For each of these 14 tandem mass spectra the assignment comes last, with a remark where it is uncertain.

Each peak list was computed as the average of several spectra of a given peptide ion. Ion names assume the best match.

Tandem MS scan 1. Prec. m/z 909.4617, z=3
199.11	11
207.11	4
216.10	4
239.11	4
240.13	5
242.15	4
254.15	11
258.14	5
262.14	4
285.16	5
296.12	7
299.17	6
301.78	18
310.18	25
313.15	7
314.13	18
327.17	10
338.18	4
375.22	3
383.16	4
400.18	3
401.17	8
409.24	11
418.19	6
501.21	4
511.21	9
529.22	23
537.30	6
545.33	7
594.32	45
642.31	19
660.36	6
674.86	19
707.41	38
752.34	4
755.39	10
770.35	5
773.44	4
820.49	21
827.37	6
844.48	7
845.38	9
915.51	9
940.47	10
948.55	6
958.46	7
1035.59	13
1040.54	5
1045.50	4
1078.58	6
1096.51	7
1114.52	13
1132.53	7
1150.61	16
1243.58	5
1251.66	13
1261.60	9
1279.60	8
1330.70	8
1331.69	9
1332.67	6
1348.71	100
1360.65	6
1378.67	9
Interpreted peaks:
310.18 y2 +YK
409.24 y3 +V
537.30 y4 +Q
594.32 y5 +G
707.41 y6 +I
820.49 y7 +I
948.55 y8 +Q
1035.59 y9 +S
1150.61 y10 +D
1251.66 y11 +T
1348.71 y12 +P
674.86 y12^2
258.14 b3 +GIS
845.38 b9
958.46 b10 +L
1045.50 b11 +S
1132.53 b12 +S
1279.60 b13 +F
1378.67 b14 +V
1330.70 y12-18
1331.69 y12-17
240.13 b3-18
327.17 b4-18
827.37 b9-18
1114.52 b12-18
1261.60 b13-18
1360.65 b14-18
199.11 PT internal
216.10 SQ internal
242.15 QI internal
285.16 GQV internal
296.12 PTD-18 internal
299.17 IGQ internal
313.15 PSQ internal
314.13 PTD internal
400.18 SPSQ internal
401.17 PTDS internal
501.21 PSQGM internal
529.22 PTDSQ internal
642.31 PTDSQI internal
1332.67 y12-17 13C
Assignment: GISSPSQGMLSSFVPTDSQIIGQVYK, confident
Elemental formula: C120H192N30O40S
Calculated monoisotopic mass: 2725.3633 Da
From protein: Uncharacterized protein YjeI (yjeI, P0AF70)

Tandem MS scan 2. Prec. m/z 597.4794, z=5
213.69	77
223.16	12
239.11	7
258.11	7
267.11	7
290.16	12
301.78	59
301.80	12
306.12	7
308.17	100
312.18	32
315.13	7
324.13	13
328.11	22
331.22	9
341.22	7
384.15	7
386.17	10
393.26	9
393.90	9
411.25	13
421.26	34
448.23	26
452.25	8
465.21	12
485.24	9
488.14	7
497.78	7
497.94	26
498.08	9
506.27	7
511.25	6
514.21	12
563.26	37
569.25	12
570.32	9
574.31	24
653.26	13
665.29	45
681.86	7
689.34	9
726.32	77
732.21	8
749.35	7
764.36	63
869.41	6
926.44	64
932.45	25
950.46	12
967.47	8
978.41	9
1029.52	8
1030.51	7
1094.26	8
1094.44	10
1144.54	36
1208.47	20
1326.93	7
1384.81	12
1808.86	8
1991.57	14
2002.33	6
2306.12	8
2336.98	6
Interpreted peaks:
312.18 y2 +HR
411.25 y3 +V
574.31 y4 +Y
689.34 y5 +D
978.41 y7 +C[Carbamidomethyl]E
1208.47 y9 +DD
653.26 y10^2 +P
308.17 b3 +GLH
421.26 b4 +I
290.16 b3-18
393.26 a4
328.11 PDD internal
488.14 PDDC[Carbamidomethyl] internal
506.27 PAVTH internal
732.21 PDDC[Carbamidomethyl]ED internal
Assignment: GLHIPAVTHVFN[Deamidated]YDLPDDC[Carbamidomethyl]EDYVHR, fairly confident
Elemental formula: C133H191N35O42S
Calculated monoisotopic mass: 2982.3607 Da
From protein: ATP-dependent RNA helicase RhlB (rhlB, P0A8J8)

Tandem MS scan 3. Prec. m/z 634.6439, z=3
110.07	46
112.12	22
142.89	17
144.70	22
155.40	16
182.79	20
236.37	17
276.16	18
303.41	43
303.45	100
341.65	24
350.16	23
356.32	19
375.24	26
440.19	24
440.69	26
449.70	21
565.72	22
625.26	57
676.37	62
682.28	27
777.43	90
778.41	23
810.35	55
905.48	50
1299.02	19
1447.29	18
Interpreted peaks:
276.16 y2 +TR
375.24 y3 +V
440.19 b4
625.26 b6 +GQ
682.28 b7 +G
341.65 b7^2
810.35 b8 +Q
440.69 b9-17^2
110.07 immonium H
Assignment: HSQSGQGQSTQTGSRVTR, fairly confident
Elemental formula: C73H124N30O30
Calculated monoisotopic mass: 1900.9100 Da

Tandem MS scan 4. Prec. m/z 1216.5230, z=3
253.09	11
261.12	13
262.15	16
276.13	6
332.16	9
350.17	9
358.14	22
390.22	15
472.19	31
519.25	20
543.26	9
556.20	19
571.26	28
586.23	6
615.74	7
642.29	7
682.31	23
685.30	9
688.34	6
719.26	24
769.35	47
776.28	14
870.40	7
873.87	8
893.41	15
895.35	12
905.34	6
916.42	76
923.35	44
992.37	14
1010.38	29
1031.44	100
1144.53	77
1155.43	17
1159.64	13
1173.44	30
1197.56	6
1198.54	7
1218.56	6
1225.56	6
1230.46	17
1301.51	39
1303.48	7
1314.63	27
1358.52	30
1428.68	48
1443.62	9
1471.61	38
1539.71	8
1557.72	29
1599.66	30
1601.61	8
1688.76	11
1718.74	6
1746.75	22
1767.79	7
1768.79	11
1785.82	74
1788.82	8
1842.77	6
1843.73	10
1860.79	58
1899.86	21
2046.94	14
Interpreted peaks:
262.15 y2 +SR
519.25 y4 +EQ
682.31 y5 +Y
769.35 y6 +S
916.42 y7 +F
1031.44 y8 +D
1144.53 y9 +L
1314.63 y11 +VA
1428.68 y12 +N
1557.72 y13 +E
1688.76 y14 +M
1785.82 y15 +P
893.41 y15^2
253.09 b2 +HD
556.20 b5 +TSD
719.26 b6 +Y
776.28 b7 +G
923.35 b8 +F
1010.38 b9 +S
1173.44 b10 +Y
1230.46 b11 +G
615.74 b11^2
1301.51 b12 +A
1358.52 b13 +G
1471.61 b14 +L
1197.56 y10-18
1198.54 y10-17
1539.71 y13-18
1767.79 y15-18
1768.79 y15-17
1746.75 y31-18^2
905.34 b8-18
992.37 b9-18
895.35 a8
1443.62 a14
358.14 PME internal
472.19 PMEN internal
571.26 PMENV internal
642.29 PMENVA internal
Assignment: HDTSDYGFSYGAGLQ[Deamidated]FN[Deamidated]PMENVALDFSYEQSR, fairly confident; or HDTSDYGFSYGAGLQFN[Deamidated]PMEN[Deamidated]VALDFSYEQSR, doubtful
Elemental formula: C161H223N39O57S
Calculated monoisotopic mass: 3646.5471 Da
From protein: Outer membrane protein X (ompX, P0A917)

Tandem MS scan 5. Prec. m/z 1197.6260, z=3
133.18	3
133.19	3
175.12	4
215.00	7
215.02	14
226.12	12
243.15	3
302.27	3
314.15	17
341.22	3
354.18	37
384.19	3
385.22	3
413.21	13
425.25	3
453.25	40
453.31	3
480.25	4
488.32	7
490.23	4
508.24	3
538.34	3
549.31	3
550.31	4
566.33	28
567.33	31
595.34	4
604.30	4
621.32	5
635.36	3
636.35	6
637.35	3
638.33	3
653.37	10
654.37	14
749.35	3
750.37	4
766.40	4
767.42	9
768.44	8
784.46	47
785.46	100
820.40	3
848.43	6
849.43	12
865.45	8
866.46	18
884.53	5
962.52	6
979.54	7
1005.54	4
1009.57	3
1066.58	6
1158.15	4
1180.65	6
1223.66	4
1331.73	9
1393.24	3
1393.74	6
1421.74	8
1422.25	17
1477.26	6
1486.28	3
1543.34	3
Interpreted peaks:
175.12 y1 +R
1005.54 y9
567.33 y10^2 +K
1331.73 y12 +PT
1158.15 y22^2
1223.66 y23^2 +M
1393.24 y26^2 +PNQ
1421.74 y27^2 +G
508.24 b5
621.32 b6 +L
785.46 y14-18^2
1477.26 y28-17^2
490.23 b5-18
480.25 a5
341.22 INI internal
1393.74 y26^2 13C
1422.25 y27^2 13C
Assignment: GYSSLLQGPNQMGGAINITTQKPTKPLEASLGYR, fairly confident
Elemental formula: C157H256N44O50S
Calculated monoisotopic mass: 3589.8563 Da

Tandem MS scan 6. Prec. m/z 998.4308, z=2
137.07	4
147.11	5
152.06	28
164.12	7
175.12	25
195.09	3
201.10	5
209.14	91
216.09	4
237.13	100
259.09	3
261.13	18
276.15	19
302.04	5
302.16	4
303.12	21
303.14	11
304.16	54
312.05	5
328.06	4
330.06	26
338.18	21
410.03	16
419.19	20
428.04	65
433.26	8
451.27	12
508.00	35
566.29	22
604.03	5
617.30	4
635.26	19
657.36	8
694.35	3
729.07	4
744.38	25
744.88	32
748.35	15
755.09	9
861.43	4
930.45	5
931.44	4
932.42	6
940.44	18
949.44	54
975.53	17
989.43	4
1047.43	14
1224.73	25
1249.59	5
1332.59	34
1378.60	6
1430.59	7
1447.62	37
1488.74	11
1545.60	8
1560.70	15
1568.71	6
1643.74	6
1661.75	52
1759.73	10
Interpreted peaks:
175.12 y1 +R
304.16 y2 +E
419.19 y3 +D
635.26 y5 +TD
748.35 y6 +I
861.43 y7 +I
1545.60 y13
1759.73 y15 +TL
237.13 b2 +HV
338.18 b3 +T
451.27 b4 +L
566.29 b5 +N[Deamidated]
930.45 y8-98
1332.59 y12-98
1447.62 y13-98
1661.75 y15-98
433.26 b4-18
209.14 a2
949.44 precursor-98^2
989.43 precursor-18^2
259.09 EE internal
Assignment: HVTLN[Deamidated]GSEES[Phospho]IITDDER, leaning; or HVTLN[Deamidated]GS[Phospho]EESIITDDER, doubtful

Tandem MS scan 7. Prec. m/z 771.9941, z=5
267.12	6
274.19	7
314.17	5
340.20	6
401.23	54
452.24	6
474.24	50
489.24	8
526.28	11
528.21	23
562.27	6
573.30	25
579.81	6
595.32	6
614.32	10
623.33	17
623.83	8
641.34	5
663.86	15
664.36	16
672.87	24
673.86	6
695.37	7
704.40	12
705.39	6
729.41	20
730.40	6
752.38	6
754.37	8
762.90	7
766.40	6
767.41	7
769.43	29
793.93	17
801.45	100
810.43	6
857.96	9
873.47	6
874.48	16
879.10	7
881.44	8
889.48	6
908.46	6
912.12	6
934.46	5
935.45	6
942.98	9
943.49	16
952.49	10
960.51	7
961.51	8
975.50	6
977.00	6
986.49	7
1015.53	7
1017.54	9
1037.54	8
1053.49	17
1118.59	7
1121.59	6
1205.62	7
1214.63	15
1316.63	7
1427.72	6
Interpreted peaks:
704.40 y7
801.45 y8 +P
401.23 y8^2
1015.53 y10 +DV
1427.72 y13 +PEW
579.81 b11^2
623.33 b12^2 +S
672.87 b13^2 +V
729.41 b14^2 +L
793.93 b15^2 +E
857.96 b16^2 +Q
810.43 b22^3
614.32 b12-18^2
663.86 b13-18^2
664.36 b13-17^2
942.98 b18-18^2
943.49 b18-17^2
528.21 PEWD internal
623.83 b12^2 13C
Assignment: HNLRAPLANNGSVLEQSTPN[Deamidated]KWPEWDVPGGQLTTK, fairly confident
Elemental formula: C170H263N49O54
Calculated monoisotopic mass: 3854.9340 Da
From protein: Glucose-1-phosphatase (agp, P19926)

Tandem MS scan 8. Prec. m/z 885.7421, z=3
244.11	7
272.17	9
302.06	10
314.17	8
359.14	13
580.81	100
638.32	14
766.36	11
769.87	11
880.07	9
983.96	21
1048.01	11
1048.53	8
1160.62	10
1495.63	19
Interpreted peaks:
272.17 y2 +PR
580.81 y9^2
638.32 y10^2 +D
983.96 y16^2
1048.01 y17^2 +K
766.36 y19^3 +MA
244.11 b2 +GW
359.14 b3 +D
1495.63 b13
880.07 precursor-17^3
1048.53 y17^2 13C
Assignment: GWDMAKGEKDFDDPQNQQHRPR, fairly confident
Elemental formula: C112H167N37O37S
Calculated monoisotopic mass: 2654.2044 Da

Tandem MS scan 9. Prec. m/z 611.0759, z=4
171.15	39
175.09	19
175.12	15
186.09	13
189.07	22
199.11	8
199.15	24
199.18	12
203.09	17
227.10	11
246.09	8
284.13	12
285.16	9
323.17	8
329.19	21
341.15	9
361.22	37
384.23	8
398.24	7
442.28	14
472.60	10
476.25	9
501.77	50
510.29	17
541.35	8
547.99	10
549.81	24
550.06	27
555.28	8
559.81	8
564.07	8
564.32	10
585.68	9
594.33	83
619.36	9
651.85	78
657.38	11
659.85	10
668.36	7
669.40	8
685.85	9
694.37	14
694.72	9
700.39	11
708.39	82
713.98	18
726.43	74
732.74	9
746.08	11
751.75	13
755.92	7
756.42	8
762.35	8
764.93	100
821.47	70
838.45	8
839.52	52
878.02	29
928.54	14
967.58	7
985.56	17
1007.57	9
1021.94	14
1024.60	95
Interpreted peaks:
175.12 y1 +R
361.22 y3 +SV
476.25 y4 +N[Deamidated]
501.77 y9^2
594.33 y11^2 +GK
651.85 y12^2 +D
708.39 y13^2 +I
472.60 y13^3
764.93 y14^2 +L
510.29 y14^3
821.47 y15^2 +I
547.99 y15^3
878.02 y16^2 +L
585.68 y16^3
928.54 y17^2 +T
619.36 y17^3
985.56 y18^2 +N
657.38 y18^3
700.39 y19^3 +E
732.74 y20^3 +P
549.81 y20^4
751.75 y21^3 +G
564.07 y21^4
189.07 b2 +GM
246.09 b3 +G
694.37 b20^3
755.92 y14-18^2
199.11 PE-28 internal
227.10 PE internal
284.13 GPE internal
341.15 PEN internal
555.28 PENTL internal
668.36 PENTLI internal
550.06 y20^4 13C
564.32 y21^4 13C
756.42 y14-18^2 13C
Assignment: GMGPENTLILIDGKPVSSRN[Deamidated]SVR, confident
Elemental formula: C103H177N31O35S
Calculated monoisotopic mass: 2440.2744 Da
From protein: Ferrienterobactin receptor (fepA, P05825)

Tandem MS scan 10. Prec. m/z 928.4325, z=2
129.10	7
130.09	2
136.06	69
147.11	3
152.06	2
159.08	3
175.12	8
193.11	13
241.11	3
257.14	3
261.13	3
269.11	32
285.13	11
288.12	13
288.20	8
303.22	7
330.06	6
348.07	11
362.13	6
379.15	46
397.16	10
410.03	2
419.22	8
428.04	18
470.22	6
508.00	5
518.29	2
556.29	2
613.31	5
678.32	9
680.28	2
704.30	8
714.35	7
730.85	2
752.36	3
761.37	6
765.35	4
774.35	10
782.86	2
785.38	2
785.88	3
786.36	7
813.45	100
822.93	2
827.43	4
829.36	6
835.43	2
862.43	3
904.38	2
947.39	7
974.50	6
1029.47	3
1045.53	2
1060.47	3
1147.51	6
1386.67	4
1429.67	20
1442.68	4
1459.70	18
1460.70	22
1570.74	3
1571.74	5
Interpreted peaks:
147.11 y1 +K
419.22 y5
556.29 y6 +H
613.31 y7 +G
714.35 y8 +T
827.43 y9 +L
974.50 y10 +F
1045.53 y11 +A
1459.70 y15
269.11 b2 +HM
397.16 b3 +Q
680.28 b6 +PGE
129.10 y1-18
130.09 y1-17
1442.68 y15-17
1570.74 y16-17
785.38 y16-18^2
379.15 b3-18
241.11 a2
1460.70 y15 13C
1571.74 y16-17 13C
Assignment: HMQPGEMAFLTGHSGAGK, confident
Elemental formula: C79H122N24O24S2
Calculated monoisotopic mass: 1854.8505 Da
From protein: Cell division ATP-binding protein FtsE (ftsE, P0A9R7)

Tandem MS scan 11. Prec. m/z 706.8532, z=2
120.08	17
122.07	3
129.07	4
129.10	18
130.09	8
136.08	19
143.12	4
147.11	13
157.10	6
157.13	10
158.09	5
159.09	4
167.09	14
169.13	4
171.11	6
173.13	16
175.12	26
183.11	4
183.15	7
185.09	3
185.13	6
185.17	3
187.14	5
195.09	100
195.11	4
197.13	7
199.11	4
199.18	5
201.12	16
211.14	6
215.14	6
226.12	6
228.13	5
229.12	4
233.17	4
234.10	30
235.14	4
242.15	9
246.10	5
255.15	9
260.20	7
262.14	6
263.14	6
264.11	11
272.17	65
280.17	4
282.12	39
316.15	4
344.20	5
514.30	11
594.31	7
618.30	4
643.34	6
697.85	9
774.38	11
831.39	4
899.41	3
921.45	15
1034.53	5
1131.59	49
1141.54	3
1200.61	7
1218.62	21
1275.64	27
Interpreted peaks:
175.12 y1 +R
272.17 y2 +P
514.30 y4 +IE
643.34 y5 +E
774.38 y6 +M
921.45 y7 +F
1034.53 y8 +L
1131.59 y9 +P
1218.62 y10 +S
1275.64 y11 +G
195.09 b2 +HG
282.12 b3 +S
899.41 b8
1141.54 b10 +IE
158.09 y1-17
255.15 y2-17
1200.61 y10-18
264.11 b3-18
167.09 a2
697.85 precursor-18^2
157.10 SP-28 internal
183.15 PL-28 internal
185.09 SP internal
211.14 PL internal
618.30 PLFME internal
120.08 immonium F
Assignment: HGSPLFMEIEPR, confident
Elemental formula: C63H97N17O18S
Calculated monoisotopic mass: 1411.6918 Da
From protein: Nucleoside-specific channel-forming protein Tsx (tsx, P0A927)

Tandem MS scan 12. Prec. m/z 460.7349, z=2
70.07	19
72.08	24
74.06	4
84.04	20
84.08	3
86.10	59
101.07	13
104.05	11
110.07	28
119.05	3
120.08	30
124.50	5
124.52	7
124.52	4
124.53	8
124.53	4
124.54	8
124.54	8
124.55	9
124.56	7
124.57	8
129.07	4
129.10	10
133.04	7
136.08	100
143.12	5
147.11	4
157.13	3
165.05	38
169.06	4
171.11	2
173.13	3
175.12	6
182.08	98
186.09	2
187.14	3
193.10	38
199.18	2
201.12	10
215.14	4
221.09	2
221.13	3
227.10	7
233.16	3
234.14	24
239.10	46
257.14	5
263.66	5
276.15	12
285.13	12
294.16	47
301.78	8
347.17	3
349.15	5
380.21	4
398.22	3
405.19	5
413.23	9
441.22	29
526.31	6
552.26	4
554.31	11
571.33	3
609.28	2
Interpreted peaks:
182.08 y1 +Y
239.10 y2 +G
294.16 b3 +GVH
441.22 b4 +F
554.31 b5 +L
221.09 y2-18
349.15 y3-18
276.15 b3-18
129.10 a2
413.23 a4
526.31 a5
186.09 QG internal
257.14 HF-28 internal
285.13 HF internal
398.22 HFL internal
72.08 immonium V
84.04 immonium Q-17
86.10 immonium L/I
101.07 immonium Q
110.07 immonium H
120.08 immonium F
136.08 immonium Y
Assignment: GVHFLQGY, confident
Elemental formula: C44H61N11O11
Calculated monoisotopic mass: 919.4552 Da
From protein: Cyclic di-GMP phosphodiesterase PdeL (pdeL, P21514)

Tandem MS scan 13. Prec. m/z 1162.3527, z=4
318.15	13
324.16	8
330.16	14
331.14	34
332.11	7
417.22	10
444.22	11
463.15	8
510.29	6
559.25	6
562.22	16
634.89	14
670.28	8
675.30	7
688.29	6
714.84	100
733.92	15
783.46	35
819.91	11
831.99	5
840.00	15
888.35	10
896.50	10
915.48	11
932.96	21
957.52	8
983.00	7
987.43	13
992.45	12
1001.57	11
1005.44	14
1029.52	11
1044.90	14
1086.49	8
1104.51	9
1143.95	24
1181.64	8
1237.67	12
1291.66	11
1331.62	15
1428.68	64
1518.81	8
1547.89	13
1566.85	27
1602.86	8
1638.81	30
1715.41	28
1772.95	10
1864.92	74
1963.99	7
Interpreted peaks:
992.45 y8
1331.62 y11 +PLE
1428.68 y12 +P
714.84 y12^2
1638.81 y14 +PL
819.91 y14^2
1864.92 y16 +PE
932.96 y16^2
1963.99 y17 +V
1237.67 y22^2
1566.85 y28^2
1044.90 y28^3
1715.41 y31^2 +PEA
1143.95 y31^3
1181.64 y32^3 +L
331.14 b3 +GSW
444.22 b4 +I
559.25 b5 +D
688.29 b6 +E
1005.44 b9 +SMV
1104.51 b10 +V
670.28 b6-18
888.35 b8-18
987.43 b9-18
1086.49 b10-18
318.15 SMV internal
324.16 PEP internal
332.11 DES internal
417.22 SMVV internal
463.15 DESM internal
Assignment: GSWIDESMVVLPEAPPLHTLPLATKVPEPLPPLEGYTFEGYR, fairly confident
Elemental formula: C217H329N49O62S
Calculated monoisotopic mass: 4645.3818 Da
From protein: Galactarate dehydratase (L-threo-forming) (garD, P39829)

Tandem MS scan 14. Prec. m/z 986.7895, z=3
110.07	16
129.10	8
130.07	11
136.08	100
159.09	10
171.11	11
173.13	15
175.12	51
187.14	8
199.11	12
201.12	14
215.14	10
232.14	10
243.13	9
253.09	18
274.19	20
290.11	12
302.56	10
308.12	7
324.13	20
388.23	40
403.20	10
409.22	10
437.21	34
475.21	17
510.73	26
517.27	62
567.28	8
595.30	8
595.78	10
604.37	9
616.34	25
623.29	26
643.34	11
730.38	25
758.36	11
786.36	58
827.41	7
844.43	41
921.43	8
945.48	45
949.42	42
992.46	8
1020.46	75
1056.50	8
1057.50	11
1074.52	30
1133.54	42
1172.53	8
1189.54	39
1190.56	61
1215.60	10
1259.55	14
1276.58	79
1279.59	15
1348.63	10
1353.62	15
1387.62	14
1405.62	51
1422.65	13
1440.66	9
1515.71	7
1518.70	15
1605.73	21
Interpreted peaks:
175.12 y1 +R
274.19 y2 +V
388.23 y3 +N
517.27 y4 +E
616.34 y5 +V
730.38 y6 +N
844.43 y7 +N
945.48 y8 +T
1074.52 y9 +E
1189.54 y10 +D
1276.58 y11 +S
1405.62 y12 +E
1518.70 y13 +L
1605.73 y14 +S
253.09 b2 +HD
324.13 b3 +A
437.21 b4 +I
623.29 b5 +W
786.36 b6 +Y
949.42 b7 +Y
475.21 b7^2
1020.46 b8 +A
510.73 b8^2
1133.54 b9 +L
567.28 b9^2
1190.56 b10 +G
595.78 b10^2
1353.62 b11 +Y
1440.66 b12 +S
1056.50 y9-18
1057.50 y9-17
1259.55 y11-17
1387.62 y12-18
1422.65 b12-18
409.22 a4
595.30 a5
758.36 a6
921.43 a7
992.46 a8
171.11 LG internal
173.13 SL-28 internal
201.12 SL internal
215.14 LE-28 internal
243.13 LE internal
290.11 GYS-18 internal
308.12 GYS internal
110.07 immonium H
136.08 immonium Y
159.09 immonium W
Assignment: HDAIWYYALGYSLESDETNNVENVR, confident
Elemental formula: C131H188N34O45
Calculated monoisotopic mass: 2957.3468 Da

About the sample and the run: Sampled organism(s): Escherichia coli. Fragmented by HCD.